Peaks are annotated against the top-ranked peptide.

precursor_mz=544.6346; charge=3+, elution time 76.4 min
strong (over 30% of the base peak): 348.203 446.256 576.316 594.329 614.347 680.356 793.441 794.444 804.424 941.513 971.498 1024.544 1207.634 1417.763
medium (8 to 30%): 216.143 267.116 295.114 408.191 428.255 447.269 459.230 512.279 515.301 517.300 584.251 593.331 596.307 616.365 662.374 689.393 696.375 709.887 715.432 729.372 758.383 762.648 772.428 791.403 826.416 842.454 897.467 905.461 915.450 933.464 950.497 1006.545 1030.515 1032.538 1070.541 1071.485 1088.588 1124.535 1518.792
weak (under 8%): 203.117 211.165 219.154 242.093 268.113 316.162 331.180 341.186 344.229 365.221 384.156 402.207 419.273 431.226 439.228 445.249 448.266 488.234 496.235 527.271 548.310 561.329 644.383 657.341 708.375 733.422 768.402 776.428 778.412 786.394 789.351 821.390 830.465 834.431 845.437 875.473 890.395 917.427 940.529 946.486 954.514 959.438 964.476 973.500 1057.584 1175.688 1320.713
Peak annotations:
y4: 517.300
y5: 614.347
y6: 729.372
y7: 842.454
y8: 971.498
y10: 1207.634
y11: 1320.713
y12: 1417.763
y13: 1518.792
y9-17^2+: 527.271
b7-18: 772.428
int PLH: 348.203
int PLHV: 447.269
int PLHVEI: 689.393
Shortlist: {"LTPLHVEIDPEIQK": "near certain"}
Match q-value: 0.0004 | Source protein: Keratin, type II cytoskeletal 4 (KRT4, P19013) | Protein positions: 119-132 | Organism: Homo sapiens | Termini: one end was not made by the enzyme

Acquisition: Species of origin: Homo sapiens. Experimental condition: material: esophageal biopsy. Protein digestion was performed with trypsin. Spectrometer: timsTOF Pro 2.